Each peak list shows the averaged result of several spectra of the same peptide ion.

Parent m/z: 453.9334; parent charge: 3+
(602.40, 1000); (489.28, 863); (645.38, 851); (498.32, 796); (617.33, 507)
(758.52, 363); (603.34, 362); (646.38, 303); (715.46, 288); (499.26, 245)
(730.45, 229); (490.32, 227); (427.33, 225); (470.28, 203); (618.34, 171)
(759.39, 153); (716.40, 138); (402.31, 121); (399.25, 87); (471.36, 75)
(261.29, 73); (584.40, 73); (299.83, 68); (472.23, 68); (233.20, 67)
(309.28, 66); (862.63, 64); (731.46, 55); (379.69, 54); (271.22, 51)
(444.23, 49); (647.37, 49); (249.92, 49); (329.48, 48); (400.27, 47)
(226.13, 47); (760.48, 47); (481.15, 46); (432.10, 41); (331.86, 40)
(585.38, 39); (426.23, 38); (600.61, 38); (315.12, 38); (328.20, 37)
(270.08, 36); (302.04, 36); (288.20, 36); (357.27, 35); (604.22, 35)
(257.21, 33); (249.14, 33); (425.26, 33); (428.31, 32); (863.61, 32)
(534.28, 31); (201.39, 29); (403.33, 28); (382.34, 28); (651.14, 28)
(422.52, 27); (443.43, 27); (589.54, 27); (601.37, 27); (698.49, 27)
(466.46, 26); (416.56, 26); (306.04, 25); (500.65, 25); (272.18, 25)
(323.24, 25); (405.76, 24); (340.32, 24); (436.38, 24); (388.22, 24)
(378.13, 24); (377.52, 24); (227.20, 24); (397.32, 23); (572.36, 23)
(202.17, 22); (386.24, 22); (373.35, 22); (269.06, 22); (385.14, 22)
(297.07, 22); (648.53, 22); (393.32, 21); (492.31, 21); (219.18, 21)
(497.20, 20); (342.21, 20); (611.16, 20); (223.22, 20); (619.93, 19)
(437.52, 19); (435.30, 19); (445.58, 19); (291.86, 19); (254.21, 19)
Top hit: RGGGVAFLLSNLR (firm)
Modifications: none
Monoisotopic mass: 1358.7783 Da
Residues whose order the peaks leave open: R1-G4, L12-R13
Fragment annotation: 288.20 -> y2 | 328.20 -> b4 | 399.25 -> a5 | 402.31 -> y3 | 403.33 -> y3 13C | 427.33 -> b5 | 428.31 -> b5 13C | 489.28 -> y4 | 490.32 -> y4 13C | 498.32 -> b6 | 499.26 -> b6 13C | 602.40 -> y5 | 603.34 -> y5 13C | 645.38 -> b7 | 646.38 -> b7 13C | 715.46 -> y6 | 716.40 -> y6 13C | 730.45 -> a8 | 758.52 -> b8 | 759.39 -> b8 13C | 862.63 -> y7 | 863.61 -> y7 13C

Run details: Taxon: Escherichia coli. Peptides were fragmented with HCD. Low-resolution MS/MS; allow 0.5 m/z on fragment masses.